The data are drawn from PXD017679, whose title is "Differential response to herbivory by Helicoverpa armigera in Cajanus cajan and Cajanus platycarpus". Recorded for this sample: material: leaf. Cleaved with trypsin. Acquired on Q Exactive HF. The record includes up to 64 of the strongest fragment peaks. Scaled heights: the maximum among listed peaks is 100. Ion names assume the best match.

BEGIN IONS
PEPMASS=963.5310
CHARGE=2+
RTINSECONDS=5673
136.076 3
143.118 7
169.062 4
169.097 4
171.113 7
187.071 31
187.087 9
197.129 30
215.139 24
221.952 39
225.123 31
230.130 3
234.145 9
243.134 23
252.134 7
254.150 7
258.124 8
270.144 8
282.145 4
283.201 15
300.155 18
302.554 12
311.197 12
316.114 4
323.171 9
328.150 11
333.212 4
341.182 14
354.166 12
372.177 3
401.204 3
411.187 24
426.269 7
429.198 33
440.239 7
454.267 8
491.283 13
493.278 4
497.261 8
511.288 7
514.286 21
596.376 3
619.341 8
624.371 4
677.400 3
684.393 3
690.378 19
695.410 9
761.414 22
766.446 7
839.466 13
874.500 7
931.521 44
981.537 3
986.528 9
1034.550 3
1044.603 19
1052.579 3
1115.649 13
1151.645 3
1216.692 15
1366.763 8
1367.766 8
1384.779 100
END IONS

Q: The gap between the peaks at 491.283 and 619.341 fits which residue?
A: For a gap of 128.058, the match is glutamine (Q), with residue mass 128.059.

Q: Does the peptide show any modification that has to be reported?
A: No modification to report.

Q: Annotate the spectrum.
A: y2 234.145, y3 333.212, y5 491.283, y6 619.341, y7 690.378, y8 761.414, y9 874.500, y10 931.521, y11 1044.603, y12 1115.649, y13 1216.692, y15 1384.779, b2 243.134, b3 372.177, b4 429.198, y15-H2O 1366.763, b2-H2O 225.123, b3-H2O 354.166, b4-H2O 411.187, b11-H2O 1034.550, a2 215.139, a4 401.204, internal GL-CO 143.118, internal EG-H2O 169.062, internal PA 169.097, internal GL 171.113, internal EG 187.071, internal PAT-H2O 252.134, internal PAT 270.144, internal IEG-H2O 282.145, internal IEG 300.155, internal PATA 341.182, internal PATAL 454.267, internal PATALG 511.288, y15-H2O 13C 1367.766

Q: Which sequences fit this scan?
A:
  EIEGLPATALGLAAQSAVSK (confident)